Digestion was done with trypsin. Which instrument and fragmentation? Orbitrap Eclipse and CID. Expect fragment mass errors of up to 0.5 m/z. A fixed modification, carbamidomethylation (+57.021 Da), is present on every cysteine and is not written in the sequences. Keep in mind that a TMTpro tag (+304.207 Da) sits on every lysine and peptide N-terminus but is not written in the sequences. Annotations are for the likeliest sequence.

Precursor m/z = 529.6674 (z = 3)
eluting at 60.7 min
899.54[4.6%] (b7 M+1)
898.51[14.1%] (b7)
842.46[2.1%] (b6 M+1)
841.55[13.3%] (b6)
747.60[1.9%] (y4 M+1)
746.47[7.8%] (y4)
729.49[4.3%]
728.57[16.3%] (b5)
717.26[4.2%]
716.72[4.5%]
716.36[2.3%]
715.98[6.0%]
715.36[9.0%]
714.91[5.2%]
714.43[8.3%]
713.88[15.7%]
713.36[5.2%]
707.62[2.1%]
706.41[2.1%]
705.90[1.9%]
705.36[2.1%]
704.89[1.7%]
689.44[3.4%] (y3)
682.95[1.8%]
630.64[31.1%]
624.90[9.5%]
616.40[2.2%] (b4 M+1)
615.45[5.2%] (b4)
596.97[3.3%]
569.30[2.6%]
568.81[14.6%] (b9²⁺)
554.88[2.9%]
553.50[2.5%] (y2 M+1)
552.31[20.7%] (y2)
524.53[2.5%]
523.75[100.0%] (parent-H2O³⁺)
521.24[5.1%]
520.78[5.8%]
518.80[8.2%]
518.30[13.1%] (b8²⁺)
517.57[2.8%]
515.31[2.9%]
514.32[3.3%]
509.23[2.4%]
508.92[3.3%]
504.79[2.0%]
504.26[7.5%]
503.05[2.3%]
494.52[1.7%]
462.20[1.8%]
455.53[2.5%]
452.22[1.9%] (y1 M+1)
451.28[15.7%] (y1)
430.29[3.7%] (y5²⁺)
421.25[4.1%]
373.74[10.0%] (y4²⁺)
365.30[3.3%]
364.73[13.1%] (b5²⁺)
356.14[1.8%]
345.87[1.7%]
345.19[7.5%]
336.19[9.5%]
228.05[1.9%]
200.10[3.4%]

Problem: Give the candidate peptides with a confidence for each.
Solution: GPVGLIGHTK, high